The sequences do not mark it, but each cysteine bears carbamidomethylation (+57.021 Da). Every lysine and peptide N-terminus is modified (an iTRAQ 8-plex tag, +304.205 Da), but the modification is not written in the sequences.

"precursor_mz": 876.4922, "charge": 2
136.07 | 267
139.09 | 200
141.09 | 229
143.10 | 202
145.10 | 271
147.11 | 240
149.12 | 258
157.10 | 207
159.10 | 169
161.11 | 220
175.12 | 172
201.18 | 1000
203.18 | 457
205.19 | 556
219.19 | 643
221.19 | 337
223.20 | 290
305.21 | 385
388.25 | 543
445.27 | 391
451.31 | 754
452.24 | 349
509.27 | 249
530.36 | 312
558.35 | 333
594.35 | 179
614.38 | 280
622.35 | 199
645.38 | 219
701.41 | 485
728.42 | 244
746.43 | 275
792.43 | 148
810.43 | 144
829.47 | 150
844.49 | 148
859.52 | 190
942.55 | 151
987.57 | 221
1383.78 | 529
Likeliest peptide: M[Oxidation]GISTLQSYK
ID confidence: 99%
PTMs: oxidation on M1; Molecular formula: C63[13C]14H130N18[15N]2O23S; Theoretical neutral mass: 1750.9749 Da; Share of listed intensity explained: 44%; Cleavages seen: 8 of 9; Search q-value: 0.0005; Protein's organism: Phaeodactylum tricornutum; Precursor neutral mass: 1750.970 Da
Fragment matches: imm. Y = 136.07; intact tag = 305.21; b2-CH4SO = 445.27; y1 = 451.31; b1 = 452.24; b2 = 509.27; b3-CH4SO = 558.35; a3 = 594.35; y2 = 614.38; b3 = 622.35; b4-CH4SO = 645.38; y3 = 701.41; b5-CH4SO = 746.43; b5-H2O = 792.43; b5 = 810.43; y4 = 829.47; precursor-CH4SO++ = 844.49; b6-CH4SO = 859.52; y5 = 942.55; b7-CH4SO = 987.57

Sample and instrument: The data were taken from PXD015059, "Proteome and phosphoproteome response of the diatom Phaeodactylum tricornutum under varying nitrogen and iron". Organism of origin: Phaeodactylum tricornutum. Sample conditions: material: cells. Protease used: trypsin. The instrument in this experiment was LTQ Orbitrap Velos.